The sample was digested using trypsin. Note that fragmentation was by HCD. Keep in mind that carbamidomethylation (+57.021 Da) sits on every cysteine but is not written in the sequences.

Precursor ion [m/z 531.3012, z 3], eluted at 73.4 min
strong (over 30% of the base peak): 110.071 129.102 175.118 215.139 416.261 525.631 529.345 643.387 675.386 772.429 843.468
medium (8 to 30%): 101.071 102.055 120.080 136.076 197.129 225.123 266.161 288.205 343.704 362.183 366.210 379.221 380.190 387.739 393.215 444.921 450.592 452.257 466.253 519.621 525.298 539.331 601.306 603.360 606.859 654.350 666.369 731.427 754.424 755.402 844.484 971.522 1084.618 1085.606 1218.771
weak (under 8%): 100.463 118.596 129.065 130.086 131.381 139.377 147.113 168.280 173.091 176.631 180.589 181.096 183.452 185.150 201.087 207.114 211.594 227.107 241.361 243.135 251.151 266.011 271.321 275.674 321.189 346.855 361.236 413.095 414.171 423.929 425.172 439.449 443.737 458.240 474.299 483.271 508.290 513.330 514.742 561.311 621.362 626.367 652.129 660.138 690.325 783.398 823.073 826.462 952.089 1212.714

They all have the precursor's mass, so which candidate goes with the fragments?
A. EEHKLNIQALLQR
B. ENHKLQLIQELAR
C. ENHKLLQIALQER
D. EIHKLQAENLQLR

D = EIHKLQAENLQLR. Matches (b and y ions) = 3 for A, 1 for B, 1 for C and 16 for D.

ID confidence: 99%
Fragment annotation: 643.39 [y5] | 215.14 [a2] | 675.39 [y11^2] | 416.26 [y3] | 529.35 [y4] | 772.43 [y6] | 843.47 [y7] | 110.07 [immonium H] | 525.63 [parent-NH3^3] | 175.12 [y1] | 1084.62 [y9] | 606.86 [y10^2] | 266.16 [int HK] | 525.30 [parent-H2O^3] | 450.59 [y11^3] | 102.06 [a1] | 288.21 [y2] | 362.18 [b3-H2O] | 971.52 [y8] | 666.37 [y11-H2O^2] | 466.25 [b8-H2O^2] | 754.42 [y6-H2O] | 380.19 [b3] | 225.12 [b2-H2O] | 366.21 [b6-H2O^2] | 731.43 [b6-H2O] | 603.36 [b5-H2O] | 755.40 [y6-NH3] | 101.07 [immonium Q] | 626.37 [y5-NH3] | 201.09 [int AE] | 1212.71 [y10] | 621.36 [b5] | 508.29 [b4] | 243.14 [b2] | 173.09 [int AE-CO] | 251.15 [int IH]